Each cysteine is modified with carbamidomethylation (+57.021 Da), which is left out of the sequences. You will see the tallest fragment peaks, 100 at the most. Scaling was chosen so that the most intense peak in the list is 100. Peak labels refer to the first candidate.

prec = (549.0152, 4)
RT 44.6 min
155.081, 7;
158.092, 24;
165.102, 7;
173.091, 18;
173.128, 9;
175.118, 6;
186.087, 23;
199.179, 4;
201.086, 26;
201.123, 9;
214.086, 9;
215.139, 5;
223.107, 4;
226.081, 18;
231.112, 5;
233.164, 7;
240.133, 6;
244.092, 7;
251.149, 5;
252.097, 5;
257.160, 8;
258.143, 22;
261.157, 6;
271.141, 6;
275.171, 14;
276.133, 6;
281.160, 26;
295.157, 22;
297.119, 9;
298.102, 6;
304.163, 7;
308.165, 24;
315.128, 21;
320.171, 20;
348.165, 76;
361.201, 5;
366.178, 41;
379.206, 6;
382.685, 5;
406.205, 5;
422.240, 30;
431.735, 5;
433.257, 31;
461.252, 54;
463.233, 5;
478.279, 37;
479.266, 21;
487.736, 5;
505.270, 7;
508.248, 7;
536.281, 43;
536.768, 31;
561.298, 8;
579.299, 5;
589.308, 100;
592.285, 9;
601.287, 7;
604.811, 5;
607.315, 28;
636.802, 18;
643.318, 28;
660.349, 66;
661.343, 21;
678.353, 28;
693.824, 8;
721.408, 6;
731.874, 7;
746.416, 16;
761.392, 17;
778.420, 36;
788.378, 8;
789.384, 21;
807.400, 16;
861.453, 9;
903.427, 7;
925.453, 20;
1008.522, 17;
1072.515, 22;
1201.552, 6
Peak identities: internal NA-CO = 158.092, internal AE-CO = 173.091, internal NA = 186.087, internal AE = 201.086, a2 = 201.123, internal EN-H2O = 226.081, b4 2+ = 240.133, internal EN = 244.092, internal HI = 251.149, y2-H2O = 257.160, y2-NH3 = 258.143, y2 = 275.171, internal FQ = 276.133, b5-H2O 2+ = 295.157, internal AEN-H2O = 297.119, b5 2+ = 304.163, internal AEN = 315.128, b3-H2O = 348.165, b3 = 366.178, internal HIQ = 379.206, y3 = 422.240, b4-H2O = 461.252, y6 2+ = 463.233, internal VHIQ = 478.279, b4 = 479.266, b9-H2O 2+ = 487.736, y4 = 536.281, y7 2+ = 536.768, b5-H2O = 589.308, y8-H2O 2+ = 592.285, y8 2+ = 601.287, b5 = 607.315, y9 2+ = 636.802, b6-H2O = 660.349, b6-NH3 = 661.343, b6 = 678.353, y10 2+ = 693.824, y5-NH3 = 761.392, y5 = 778.420, b7-H2O = 789.384, b7 = 807.400, y6-CH4SO = 861.453, b8-H2O = 903.427, y6 = 925.453, y7-CH4SO = 1008.522, y7 = 1072.515, y8 = 1201.552
Best candidate: EVHIQAENAEFM[Oxidation]K[GG]NFQK, 99%
Modifications: oxidation on M12 and a diglycine remnant of ubiquitin on K13; Calculated monoisotopic mass: 2192.0321 Da; Mass error: -0.2 ppm; Intensity explained: 77%; Bond coverage: 13 of 16; Protein: Heme oxygenase 1 (Hmox1, P14901); Protein positions: 23-39; Organism: Mus musculus; Order not shown by the fragments: E1-H3, Q16-K17

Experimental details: The sample was taken from Mus musculus. Experimental condition: material: macrophages; treatment: vehicle (PBS); extract: K-ε-GG ubiquitin remnant peptide enrichment. Protease: trypsin. The fragmentation method was HCD, and the measurements were made on Q Exactive.